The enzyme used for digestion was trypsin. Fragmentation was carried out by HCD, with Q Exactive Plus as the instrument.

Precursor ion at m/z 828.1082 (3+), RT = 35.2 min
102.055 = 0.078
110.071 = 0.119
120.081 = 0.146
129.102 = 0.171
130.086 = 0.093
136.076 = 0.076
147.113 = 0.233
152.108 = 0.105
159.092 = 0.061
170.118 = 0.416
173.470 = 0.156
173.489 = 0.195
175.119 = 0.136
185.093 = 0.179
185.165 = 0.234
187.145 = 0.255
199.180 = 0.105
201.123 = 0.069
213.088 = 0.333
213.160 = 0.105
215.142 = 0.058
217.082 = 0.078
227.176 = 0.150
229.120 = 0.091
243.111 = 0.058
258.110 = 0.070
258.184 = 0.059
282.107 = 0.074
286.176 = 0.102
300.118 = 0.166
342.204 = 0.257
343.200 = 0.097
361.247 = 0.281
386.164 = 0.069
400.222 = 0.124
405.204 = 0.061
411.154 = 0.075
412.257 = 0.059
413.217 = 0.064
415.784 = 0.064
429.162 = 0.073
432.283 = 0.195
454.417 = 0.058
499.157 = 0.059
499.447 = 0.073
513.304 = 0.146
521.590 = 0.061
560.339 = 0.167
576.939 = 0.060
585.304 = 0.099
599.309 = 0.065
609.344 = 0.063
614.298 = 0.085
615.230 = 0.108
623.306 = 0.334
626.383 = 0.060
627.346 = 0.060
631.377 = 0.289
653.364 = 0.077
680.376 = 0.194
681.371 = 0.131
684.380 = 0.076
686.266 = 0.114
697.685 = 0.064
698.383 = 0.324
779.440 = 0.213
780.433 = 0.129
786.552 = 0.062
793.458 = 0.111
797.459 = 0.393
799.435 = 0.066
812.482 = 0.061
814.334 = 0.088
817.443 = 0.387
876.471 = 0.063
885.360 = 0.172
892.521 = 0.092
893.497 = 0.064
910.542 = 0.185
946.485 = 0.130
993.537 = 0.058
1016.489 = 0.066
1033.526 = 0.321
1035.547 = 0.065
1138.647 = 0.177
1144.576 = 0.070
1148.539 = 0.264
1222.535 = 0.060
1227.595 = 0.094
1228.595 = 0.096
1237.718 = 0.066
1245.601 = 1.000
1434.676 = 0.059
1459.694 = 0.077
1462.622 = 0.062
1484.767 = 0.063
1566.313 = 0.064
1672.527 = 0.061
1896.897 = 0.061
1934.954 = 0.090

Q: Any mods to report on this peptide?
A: Yes, this peptide carries hydroxyisobutyrylation on K23.

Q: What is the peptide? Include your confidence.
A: LVGQGATAVLLDVPDSEGEAQAK(+86.04)K, high

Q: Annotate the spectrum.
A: 147.113: y1, 361.247: y2, 432.283: y3, 560.339: y4, 631.377: y5, 817.443: y7, 946.485: y8, 1033.526: y9, 1148.539: y10, 1245.601: y11, 623.306: y11^2+, 1459.694: y13, 213.160: b2, 627.346: b7, 698.383: b8, 797.459: b9, 910.542: b10, 1138.647: b12, 1237.718: b13, 129.102: y1-H2O, 130.086: y1-NH3, 799.435: y7-H2O, 400.222: y7-H2O^2+, 1016.489: y9-NH3, 1227.595: y11-H2O, 614.298: y11-H2O^2+, 609.344: b7-H2O, 680.376: b8-H2O, 779.440: b9-H2O, 780.433: b9-NH3, 892.521: b10-H2O, 185.165: a2, 185.093: internal PD-CO, 199.180: internal LL-CO, 201.123: internal LD-CO, 213.088: internal PD, 217.082: internal SE, 227.176: internal LL, 229.120: internal LD, 243.111: internal GQG, 258.110: internal GEA, 258.184: internal AK(+86.04)-CO, 282.107: internal PDS-H2O, 286.176: internal AK(+86.04), 300.118: internal PDS, 342.204: internal LLD, 343.200: internal ATAV, 429.162: internal PDSE, 615.230: internal PDSEGE, 102.055: imm(E), 1228.595: y11-H2O isotope

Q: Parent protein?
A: 3-hydroxyacyl-CoA dehydrogenase type-2 (Hsd17b10, A2AFQ2), residues 30 to 53.

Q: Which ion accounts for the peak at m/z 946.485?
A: The identity of the m/z 946.485 peak is y8: the last 8 residues (EGEAQAKK), charge 1+.

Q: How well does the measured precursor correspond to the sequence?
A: Referenced to the computed m/z of 828.1060, the error is +2.6 ppm.

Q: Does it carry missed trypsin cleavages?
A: The peptide contains none.